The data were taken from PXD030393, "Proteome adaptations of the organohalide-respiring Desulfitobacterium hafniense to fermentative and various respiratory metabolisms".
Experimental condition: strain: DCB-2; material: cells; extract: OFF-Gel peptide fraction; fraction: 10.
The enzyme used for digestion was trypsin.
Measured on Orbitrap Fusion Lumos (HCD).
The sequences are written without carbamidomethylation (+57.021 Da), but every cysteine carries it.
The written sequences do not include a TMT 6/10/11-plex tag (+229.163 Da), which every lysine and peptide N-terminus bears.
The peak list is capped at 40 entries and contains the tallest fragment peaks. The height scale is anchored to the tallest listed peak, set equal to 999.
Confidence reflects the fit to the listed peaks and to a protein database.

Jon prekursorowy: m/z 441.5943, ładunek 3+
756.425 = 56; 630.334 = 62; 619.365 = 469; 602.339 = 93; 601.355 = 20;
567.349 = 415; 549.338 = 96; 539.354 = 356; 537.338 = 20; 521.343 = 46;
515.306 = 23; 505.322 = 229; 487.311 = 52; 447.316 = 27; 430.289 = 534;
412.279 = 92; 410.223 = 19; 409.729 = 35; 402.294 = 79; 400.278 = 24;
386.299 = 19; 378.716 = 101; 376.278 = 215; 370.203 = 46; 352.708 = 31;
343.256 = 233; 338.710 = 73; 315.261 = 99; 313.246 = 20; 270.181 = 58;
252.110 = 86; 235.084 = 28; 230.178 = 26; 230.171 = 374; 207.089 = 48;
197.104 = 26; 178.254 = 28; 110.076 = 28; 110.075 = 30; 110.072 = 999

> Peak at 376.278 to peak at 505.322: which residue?
Delta = 129.044; match: glutamate (E) (residue mass 129.043).

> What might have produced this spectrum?
LSHHNEK
ID confidence: almost certain, 99%

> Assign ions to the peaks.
{"Imm-H": 110.072, "b2+": 430.289, "y3+": 619.365, "b3+": 567.349, "tag ion": 230.171, "a3+": 539.354, "b1+": 343.256, "y2+": 505.322, "y1+": 376.278, "y4++": 378.716, "a1+": 315.261, "b3-H2O+": 549.338, "y3-NH3+": 602.339, "b2-H2O+": 412.279, "int. HN": 252.110, "a2+": 402.294, "y4+": 756.425, "y2-H2O+": 487.311, "y4-NH3++": 370.203, "b5++": 409.729, "b4++": 352.708, "y3-H2O+": 601.355}

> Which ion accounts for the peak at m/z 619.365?
The ion at m/z 619.365 is y3+, corresponding to the last 3 residues (NEK), charge 1+.

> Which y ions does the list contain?
y1, y2, y3 and y4.

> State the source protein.
CsoR family transcriptional regulator (Dhaf_3728, B8FRI4), residues 22 to 28.

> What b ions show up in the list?
b1, b2, b3, b4 and b5.